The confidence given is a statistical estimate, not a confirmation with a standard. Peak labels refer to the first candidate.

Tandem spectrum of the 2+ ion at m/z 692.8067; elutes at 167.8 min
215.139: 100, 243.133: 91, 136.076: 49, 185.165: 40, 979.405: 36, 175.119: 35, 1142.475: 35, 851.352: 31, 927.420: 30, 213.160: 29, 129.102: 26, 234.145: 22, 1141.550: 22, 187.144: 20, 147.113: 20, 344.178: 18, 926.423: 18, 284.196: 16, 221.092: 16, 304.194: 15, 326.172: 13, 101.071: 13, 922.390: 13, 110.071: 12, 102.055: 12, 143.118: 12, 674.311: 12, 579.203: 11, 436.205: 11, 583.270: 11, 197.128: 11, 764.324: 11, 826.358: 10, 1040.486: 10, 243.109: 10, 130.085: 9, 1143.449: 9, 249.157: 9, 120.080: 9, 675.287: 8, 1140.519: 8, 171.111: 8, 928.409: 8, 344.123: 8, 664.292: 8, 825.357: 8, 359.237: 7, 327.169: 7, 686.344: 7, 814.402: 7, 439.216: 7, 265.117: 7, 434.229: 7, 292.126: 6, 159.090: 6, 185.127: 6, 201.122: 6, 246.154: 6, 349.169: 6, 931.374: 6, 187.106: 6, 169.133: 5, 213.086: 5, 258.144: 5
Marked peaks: 102.055: immonium E, 136.076: immonium Y, 175.119: y1, 215.139: a2, 243.133: b2, 246.154: y2, 292.126: internal YGA, 359.237: y3, 764.324: y6, 851.352: y7, 922.390: y8, 979.405: y9, 1142.475: y10
Putative IDs: {"LEYGASC[Carboxymethyl]EDIAR": "99%"}
Modified residues: carboxymethylation on C7
Chemical formula: C57H89N15O23S
Calculated monoisotopic mass: 1383.5976 Da
Bond coverage: 8 of 11
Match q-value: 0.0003
Order not shown by the fragments: L1-E2, C7-D9

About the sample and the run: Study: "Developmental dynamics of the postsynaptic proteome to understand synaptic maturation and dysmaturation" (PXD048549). Organisms in this study: Callithrix jacchus and Mus musculus. Recorded for this sample: health: normal; time: adult; extract: postsynaptic density fraction. Protease used: trypsin. Peptides were fragmented with HCD and the spectra were recorded on Q Exactive HF-X.